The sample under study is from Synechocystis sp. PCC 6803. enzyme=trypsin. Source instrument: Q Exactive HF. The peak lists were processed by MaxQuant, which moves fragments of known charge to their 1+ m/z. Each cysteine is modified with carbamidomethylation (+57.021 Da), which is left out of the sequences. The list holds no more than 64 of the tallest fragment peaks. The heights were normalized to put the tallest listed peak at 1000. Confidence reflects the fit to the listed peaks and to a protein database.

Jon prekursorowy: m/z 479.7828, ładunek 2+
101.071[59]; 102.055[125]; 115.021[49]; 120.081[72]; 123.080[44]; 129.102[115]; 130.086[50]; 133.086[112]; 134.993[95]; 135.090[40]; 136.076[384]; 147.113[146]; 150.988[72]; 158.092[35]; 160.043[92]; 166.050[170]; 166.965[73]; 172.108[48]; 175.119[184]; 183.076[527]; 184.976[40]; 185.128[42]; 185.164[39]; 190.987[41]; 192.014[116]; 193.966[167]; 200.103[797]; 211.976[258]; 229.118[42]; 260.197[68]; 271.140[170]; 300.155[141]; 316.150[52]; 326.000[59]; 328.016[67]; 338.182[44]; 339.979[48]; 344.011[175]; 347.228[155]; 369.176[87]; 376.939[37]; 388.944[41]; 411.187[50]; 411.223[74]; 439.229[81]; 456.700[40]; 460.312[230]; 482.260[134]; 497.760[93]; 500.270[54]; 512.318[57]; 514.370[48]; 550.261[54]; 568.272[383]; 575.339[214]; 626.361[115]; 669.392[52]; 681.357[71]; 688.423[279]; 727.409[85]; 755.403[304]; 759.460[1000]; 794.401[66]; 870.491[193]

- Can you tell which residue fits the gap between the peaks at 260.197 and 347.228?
  The step is 87.031; serine (S) has residue mass 87.032 and matches it.

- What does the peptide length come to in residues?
  The peptide has 9 residues.

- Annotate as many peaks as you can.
  101.071  immonium Q
129.102  y1-18
130.086  y1-17
147.113  y1
172.108  a2
183.076  b2-17
185.128  internal AI
200.103  b2
229.118  internal ID
260.197  y2
271.140  b3
300.155  internal AID
316.150  internal DLS
347.228  y3
460.312  y4
575.339  y5
681.357  b7-18
688.423  y6
759.460  y7
870.491  y8-17

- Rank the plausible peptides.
  AQAIDLSIK
Match probability: 99%

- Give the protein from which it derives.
  Slr1590 protein (slr1590, P72968), residues 119 to 127.

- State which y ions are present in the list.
  y1, y2, y3, y4, y5, y6 and y7.

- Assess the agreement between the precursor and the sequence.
  Computed m/z 479.7820, giving +1.6 ppm error.